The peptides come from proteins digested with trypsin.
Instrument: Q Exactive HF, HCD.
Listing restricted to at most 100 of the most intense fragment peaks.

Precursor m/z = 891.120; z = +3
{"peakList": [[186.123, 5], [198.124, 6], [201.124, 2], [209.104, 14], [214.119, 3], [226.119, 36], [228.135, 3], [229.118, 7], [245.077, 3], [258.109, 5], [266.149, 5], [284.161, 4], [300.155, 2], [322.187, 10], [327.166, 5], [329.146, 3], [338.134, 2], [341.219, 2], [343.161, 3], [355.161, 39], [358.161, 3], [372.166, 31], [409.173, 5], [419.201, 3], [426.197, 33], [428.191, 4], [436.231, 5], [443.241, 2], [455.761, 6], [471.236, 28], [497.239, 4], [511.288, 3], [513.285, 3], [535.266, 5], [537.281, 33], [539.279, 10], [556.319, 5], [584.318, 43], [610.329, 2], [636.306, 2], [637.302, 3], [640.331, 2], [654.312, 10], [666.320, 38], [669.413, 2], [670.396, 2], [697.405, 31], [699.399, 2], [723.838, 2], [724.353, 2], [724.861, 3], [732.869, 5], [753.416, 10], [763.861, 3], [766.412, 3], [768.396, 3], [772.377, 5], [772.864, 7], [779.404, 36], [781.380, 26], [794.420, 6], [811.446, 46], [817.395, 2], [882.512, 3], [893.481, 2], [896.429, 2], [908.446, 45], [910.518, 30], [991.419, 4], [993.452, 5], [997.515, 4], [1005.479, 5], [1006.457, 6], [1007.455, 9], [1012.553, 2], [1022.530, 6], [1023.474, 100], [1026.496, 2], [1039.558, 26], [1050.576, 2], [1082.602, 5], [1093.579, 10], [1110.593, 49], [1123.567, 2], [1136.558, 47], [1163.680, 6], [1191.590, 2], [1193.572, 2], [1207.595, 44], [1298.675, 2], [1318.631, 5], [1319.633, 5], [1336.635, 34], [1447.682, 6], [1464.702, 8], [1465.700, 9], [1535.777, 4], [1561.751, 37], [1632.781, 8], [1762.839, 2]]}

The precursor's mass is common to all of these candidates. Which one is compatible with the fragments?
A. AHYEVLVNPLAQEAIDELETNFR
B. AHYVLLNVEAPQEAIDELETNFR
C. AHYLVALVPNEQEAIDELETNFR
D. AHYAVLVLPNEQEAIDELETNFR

Select B (AHYVLLNVEAPQEAIDELETNFR).

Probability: 0.99
Ions assigned: 186.123 (internal NV-CO), 198.124 (internal PQ-CO), 201.124 (internal VE-CO), 209.104 (b2), 214.119 (internal NV), 226.119 (internal PQ), 228.135 (internal LN), 229.118 (internal VE), 245.077 (internal DE), 258.109 (internal QE), 300.155 (internal VEA), 322.187 (y2), 329.146 (internal QEA), 341.219 (internal LLN), 343.161 (internal NVE), 355.161 (internal PQE), 358.161 (internal IDE), 372.166 (b3), 419.201 (y3-NH3), 426.197 (internal EAPQ), 436.231 (y3), 443.241 (a4), 455.761 (b8^2), 471.236 (b4), 513.285 (internal HYVL), 537.281 (y4), 539.279 (internal PQEAI), 584.318 (b5), 654.312 (internal PQEAID), 666.320 (y5), 669.413 (a6), 697.405 (b6), 768.396 (b14^2), 772.377 (y13-H2O^2), 772.864 (y13-NH3^2), 779.404 (y6), 781.380 (y13^2), 794.420 (b7-NH3), 811.446 (b7), 893.481 (b8-NH3), 908.446 (y7), 910.518 (b8), 1022.530 (b9-NH3), 1023.474 (y8), 1039.558 (b9), 1082.602 (a10), 1110.593 (b10), 1136.558 (y9), 1207.595 (y10), 1318.631 (y11-H2O), 1319.633 (y11-H2O M+1), 1336.635 (y11), 1447.682 (y12-NH3), 1464.702 (y12), 1465.700 (y12 M+1), 1535.777 (b14), 1561.751 (y13), 1632.781 (y14)